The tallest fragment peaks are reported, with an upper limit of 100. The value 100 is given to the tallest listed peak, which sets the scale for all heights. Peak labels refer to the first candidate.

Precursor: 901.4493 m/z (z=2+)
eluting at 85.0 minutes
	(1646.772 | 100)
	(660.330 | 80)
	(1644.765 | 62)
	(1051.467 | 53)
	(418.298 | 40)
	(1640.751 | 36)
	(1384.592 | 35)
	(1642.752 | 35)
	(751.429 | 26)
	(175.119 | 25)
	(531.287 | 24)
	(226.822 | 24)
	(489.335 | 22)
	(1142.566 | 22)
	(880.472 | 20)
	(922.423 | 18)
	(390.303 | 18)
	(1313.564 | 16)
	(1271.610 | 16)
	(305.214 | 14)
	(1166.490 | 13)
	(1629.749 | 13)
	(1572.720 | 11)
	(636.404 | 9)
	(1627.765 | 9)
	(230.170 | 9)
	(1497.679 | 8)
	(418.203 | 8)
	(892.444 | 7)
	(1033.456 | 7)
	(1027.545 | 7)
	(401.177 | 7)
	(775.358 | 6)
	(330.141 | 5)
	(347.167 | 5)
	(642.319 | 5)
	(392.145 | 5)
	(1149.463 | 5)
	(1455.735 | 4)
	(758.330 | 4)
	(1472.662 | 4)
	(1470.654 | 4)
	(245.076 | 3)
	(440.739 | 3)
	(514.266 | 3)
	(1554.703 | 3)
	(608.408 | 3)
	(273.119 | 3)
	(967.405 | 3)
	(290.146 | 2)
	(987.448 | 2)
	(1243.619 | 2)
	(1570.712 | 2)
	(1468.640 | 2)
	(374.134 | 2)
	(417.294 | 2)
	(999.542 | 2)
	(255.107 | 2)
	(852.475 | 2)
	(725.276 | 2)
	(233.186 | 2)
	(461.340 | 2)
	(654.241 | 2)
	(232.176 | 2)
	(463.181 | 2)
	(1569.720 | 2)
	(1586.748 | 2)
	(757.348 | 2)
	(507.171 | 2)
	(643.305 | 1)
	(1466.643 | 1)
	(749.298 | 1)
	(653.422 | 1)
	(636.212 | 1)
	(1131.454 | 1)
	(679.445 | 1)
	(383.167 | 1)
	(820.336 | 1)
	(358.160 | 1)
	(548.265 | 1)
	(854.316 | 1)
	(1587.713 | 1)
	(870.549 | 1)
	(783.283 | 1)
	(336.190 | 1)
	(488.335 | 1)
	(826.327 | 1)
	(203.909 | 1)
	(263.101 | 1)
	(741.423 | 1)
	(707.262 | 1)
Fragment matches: 175.119 y1, 290.146 y2, 347.167 y3, 418.203 y4, 531.287 y5, 660.330 y6, 775.358 y7, 922.423 y8, 1051.467 y9, 1166.490 y10, 1313.564 y11, 1384.592 y12, 418.298 b1, 489.335 b2, 636.404 b3, 751.429 b4, 880.472 b5, 1027.545 b6, 1142.566 b7, 1271.610 b8, 1455.735 b10, 1627.765 b12, 273.119 y2-NH3, 330.141 y3-NH3, 401.177 y4-NH3, 514.266 y5-NH3, 642.319 y6-H2O, 643.305 y6-NH3, 757.348 y7-H2O, 758.330 y7-NH3, 1033.456 y9-H2O, 1149.463 y10-NH3, 390.303 a1, 461.340 a2, 608.408 a3, 852.475 a5, 999.542 a6, 1243.619 a8, 892.444 precursor-H2O 2+, 245.076 internal-DE, 263.101 internal-FD, 358.160 internal-DEL, 374.134 internal-FDE-H2O, 392.145 internal-FDE, 463.181 internal-AFDE, 507.171 internal-DEFD, 305.214 whole tag
Interpretation: [+304.2071]-LAFDEFDELAGDR, confident
Modified residues: a TMTpro tag on the N-terminus
Chemical formula: C74[13C]7H121N17[15N]2O27
Monoisotopic mass: 1800.8855 Da
Share of listed intensity explained: 61%
Observed mass: 1800.884 Da

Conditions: The digest was prepared with trypsin. The peptides were measured on Orbitrap Fusion Lumos.